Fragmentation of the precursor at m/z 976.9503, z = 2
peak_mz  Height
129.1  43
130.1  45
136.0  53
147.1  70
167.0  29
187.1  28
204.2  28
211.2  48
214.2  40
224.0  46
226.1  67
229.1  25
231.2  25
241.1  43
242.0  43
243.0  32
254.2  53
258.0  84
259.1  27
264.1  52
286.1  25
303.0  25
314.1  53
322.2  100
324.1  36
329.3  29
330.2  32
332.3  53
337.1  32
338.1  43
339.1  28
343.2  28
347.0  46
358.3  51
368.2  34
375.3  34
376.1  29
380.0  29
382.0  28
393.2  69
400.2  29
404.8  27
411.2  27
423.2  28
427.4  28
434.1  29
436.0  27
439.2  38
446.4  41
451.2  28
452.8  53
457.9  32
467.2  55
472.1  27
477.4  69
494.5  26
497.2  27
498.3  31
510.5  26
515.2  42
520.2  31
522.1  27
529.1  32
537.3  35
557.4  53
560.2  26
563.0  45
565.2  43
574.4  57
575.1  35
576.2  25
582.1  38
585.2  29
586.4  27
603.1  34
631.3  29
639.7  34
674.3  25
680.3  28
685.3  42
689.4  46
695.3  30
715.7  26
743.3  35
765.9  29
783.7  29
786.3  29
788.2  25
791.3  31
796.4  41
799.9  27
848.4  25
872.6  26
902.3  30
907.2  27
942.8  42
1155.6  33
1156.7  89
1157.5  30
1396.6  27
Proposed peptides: {"QLEPTTHPM[+15.9949]VNDLFS[+79.9663]K": 0.25, "QLEPTT[+79.9663]HPM[+15.9949]VNDLFSK": 0.15, "QLEPT[+79.9663]THPM[+15.9949]VNDLFSK": 0.10}
Measured neutral mass: 1951.886 Da
Peak identities for the first candidate: y(1)-H2O at 129.1, y(1) at 147.1, a(2) at 214.2, b(2)-H2O at 224.0, b(2) at 242.0, y(2) at 314.1, a(3) at 343.2, b(4)-NH3 at 451.2, y(4) at 574.4, y(5) at 689.4, y(6)-NH3 at 786.3, y(7) at 902.3

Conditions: The sample comes from Mus musculus. Analysis was carried out on Orbitrap Fusion Lumos. Fragments were measured at unit resolution, so match them within 0.5 m/z.